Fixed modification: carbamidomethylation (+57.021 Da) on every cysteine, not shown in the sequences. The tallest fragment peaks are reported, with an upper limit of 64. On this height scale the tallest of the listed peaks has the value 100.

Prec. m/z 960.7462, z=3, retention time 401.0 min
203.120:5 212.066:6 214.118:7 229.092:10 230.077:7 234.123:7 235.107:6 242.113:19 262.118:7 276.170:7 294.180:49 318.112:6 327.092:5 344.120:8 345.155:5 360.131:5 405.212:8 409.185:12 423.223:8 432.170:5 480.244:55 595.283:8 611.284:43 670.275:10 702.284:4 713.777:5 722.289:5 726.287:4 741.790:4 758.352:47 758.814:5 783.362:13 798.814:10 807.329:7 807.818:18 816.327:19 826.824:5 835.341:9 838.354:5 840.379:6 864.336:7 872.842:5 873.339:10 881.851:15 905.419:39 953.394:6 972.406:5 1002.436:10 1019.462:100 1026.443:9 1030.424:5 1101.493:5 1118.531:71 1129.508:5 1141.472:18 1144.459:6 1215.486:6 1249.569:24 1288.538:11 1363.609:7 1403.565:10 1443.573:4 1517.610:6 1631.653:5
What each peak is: 214.118: int(VN) | 229.092: int(NN) | 230.077: int(DN) | 234.123: int(NF-CO) | 242.113: b3-H2O+ | 262.118: int(NF) | 276.170: y2-H2O+ | 294.180: y2+ | 318.112: int(MGE) | 344.120: int(DNN) | 345.155: int(NMV) | 360.131: int(NNM) | 405.212: y3-H2O+ | 409.185: int(NFF) | 423.223: y3+ | 432.170: b5+ | 480.244: y4+ | 611.284: y5+ | 670.275: b7+ | 702.284: b14++ | 758.352: y6+ | 783.362: b8+ | 807.329: b16-H2O++ | 807.818: b16-NH3++ | 816.327: b16++ | 840.379: b9+ | 872.842: b17-H2O++ | 873.339: b17-NH3++ | 881.851: b17++ | 905.419: y7+ | 1002.436: y8-NH3+ | 1019.462: y8+ | 1026.443: b11+ | 1118.531: y9+ | 1141.472: b12+ | 1249.569: y10+ | 1288.538: b13+ | 1363.609: y11+ | 1403.565: b14+ | 1517.610: b15+ | 1631.653: b16+
Match: STAGDTHLGGEDFDNNMVNFFMGEFK
Confidence in the match: 99%
Mass error: +0.0 ppm; Cleavages seen: 18 of 25; Order taken from the database: S1-D5, T6-H7, G10-E11, F25-K26

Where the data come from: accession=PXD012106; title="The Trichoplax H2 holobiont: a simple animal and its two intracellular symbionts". The material is from Trichoplax sp. H2. Sample conditions: material: whole animals. Enzymatic digestion was performed using trypsin. Setup: Q Exactive, HCD.